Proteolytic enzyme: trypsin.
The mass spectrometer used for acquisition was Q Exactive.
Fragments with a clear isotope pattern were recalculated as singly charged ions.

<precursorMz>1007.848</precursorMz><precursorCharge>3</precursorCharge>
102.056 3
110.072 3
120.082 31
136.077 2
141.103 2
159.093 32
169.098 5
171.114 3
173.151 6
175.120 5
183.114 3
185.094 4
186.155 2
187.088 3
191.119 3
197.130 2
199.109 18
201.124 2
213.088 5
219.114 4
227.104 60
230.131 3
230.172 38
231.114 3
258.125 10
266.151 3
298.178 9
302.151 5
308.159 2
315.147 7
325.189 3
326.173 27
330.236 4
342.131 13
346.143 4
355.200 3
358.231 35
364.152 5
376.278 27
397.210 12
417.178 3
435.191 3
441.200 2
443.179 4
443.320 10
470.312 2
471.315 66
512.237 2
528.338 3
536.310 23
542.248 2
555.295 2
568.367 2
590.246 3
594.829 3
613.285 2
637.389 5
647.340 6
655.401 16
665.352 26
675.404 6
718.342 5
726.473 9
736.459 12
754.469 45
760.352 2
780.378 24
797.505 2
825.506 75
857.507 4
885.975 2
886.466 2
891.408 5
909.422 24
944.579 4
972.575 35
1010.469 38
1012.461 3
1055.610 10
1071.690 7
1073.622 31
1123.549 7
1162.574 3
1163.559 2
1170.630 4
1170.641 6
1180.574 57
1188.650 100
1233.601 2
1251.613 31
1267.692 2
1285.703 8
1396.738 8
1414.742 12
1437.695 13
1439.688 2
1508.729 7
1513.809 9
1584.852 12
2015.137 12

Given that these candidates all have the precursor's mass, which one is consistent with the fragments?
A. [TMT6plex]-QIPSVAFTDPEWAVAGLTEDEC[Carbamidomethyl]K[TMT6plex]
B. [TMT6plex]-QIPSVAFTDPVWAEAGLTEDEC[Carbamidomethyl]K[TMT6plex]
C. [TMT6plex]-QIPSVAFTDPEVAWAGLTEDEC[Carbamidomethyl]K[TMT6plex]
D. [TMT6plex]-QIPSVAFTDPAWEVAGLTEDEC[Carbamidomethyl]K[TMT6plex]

C, namely [TMT6plex]-QIPSVAFTDPEVAWAGLTEDEC[Carbamidomethyl]K[TMT6plex]. Count of matched b and y ions: 20 for A, 19 for B, 24 for C and 19 for D.

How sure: almost certain
Assignments:
immonium E: 102.06
immonium F: 120.08
immonium W: 159.09
int(VA): 171.11
int(PS): 185.09
int(AF-CO): 191.12
int(PE-CO): 199.11
int(DP): 213.09
int(AF): 219.11
int(PE): 227.10
int(AW-CO): 230.13
cleaved tag: 230.17
int(AW): 258.13
int(IPS): 298.18
int(PEV-H2O): 308.16
int(WAG): 315.15
int(PEV): 326.17
a(1): 330.24
int(DPE): 342.13
int(FTD-H2O): 346.14
int(PSVA): 355.20
b(1): 358.23
int(FTD): 364.15
y(1): 376.28
int(PEVA): 397.21
int(AFTD): 435.19
int(DPEV): 441.20
int(TDPE): 443.18
a(2): 443.32
b(2): 471.32
y(2): 536.31
b(3): 568.37
b(4)-H2O: 637.39
y(3)-H2O: 647.34
b(4): 655.40
y(3): 665.35
a(5): 726.47
b(5)-H2O: 736.46
b(5): 754.47
y(4): 780.38
b(6): 825.51
y(5)-H2O: 891.41
y(5): 909.42
a(7): 944.58
b(7): 972.58
y(6): 1010.47
b(8)-H2O: 1055.61
b(8): 1073.62
y(7): 1123.55
y(8)-H2O: 1162.57
y(8)-NH3: 1163.56
b(9)-H2O: 1170.64
y(8): 1180.57
b(9): 1188.65
y(9)-H2O: 1233.60
y(9): 1251.61
b(10)-H2O: 1267.69
b(10): 1285.70
b(11)-H2O: 1396.74
b(11): 1414.74
y(10): 1437.70
y(11): 1508.73
b(12): 1513.81
b(13): 1584.85